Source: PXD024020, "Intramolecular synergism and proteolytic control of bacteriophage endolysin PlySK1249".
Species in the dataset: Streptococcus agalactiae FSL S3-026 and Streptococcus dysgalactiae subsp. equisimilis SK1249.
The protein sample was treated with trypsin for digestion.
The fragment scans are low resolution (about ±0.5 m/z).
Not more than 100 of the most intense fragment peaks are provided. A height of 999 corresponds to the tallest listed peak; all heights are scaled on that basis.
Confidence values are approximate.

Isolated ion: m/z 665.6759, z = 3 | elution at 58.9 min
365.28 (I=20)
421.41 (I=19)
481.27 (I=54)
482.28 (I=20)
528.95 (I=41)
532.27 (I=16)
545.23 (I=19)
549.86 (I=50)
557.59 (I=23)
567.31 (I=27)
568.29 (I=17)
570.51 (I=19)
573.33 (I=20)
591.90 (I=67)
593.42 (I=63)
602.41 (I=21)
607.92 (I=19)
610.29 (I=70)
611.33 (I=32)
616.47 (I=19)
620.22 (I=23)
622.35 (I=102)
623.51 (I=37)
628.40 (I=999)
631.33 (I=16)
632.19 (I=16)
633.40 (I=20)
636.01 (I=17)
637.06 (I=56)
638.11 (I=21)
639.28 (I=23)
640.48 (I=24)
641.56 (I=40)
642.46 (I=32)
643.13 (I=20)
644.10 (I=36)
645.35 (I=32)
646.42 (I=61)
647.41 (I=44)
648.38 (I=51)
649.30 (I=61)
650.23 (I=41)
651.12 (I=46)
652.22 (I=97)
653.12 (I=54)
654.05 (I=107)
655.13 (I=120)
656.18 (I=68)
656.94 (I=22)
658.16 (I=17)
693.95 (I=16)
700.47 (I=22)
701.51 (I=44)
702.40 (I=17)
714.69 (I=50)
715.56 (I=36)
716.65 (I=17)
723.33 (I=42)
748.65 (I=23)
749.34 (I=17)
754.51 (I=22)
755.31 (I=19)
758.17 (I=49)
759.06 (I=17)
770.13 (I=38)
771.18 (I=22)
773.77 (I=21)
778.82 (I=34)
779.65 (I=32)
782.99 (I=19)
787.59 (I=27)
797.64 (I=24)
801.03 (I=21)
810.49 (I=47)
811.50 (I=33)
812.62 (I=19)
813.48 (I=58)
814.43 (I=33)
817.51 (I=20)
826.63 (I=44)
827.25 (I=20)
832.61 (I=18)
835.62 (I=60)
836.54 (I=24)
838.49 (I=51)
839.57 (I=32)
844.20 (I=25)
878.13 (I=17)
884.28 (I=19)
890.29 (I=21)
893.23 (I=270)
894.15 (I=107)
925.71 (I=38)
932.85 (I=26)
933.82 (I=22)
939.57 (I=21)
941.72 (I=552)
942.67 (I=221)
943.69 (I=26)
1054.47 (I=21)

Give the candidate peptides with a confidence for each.
IPDLQFVKDESIEYGNK (high, 99%)

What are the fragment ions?
481.27 y4+ | 610.29 y5+ | 723.33 y6+ | 810.49 y7+ | 1054.47 y9+ | 893.23 y15++ | 941.72 y16++ | 567.31 b5+ | 813.48 b7+ | 622.35 y16-H2O+++ or y16-NH3+++ | 482.28 y4+ M+1 | 611.33 y5+ M+1 | 814.43 b7+ M+1

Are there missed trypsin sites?
1 left uncut: after K8.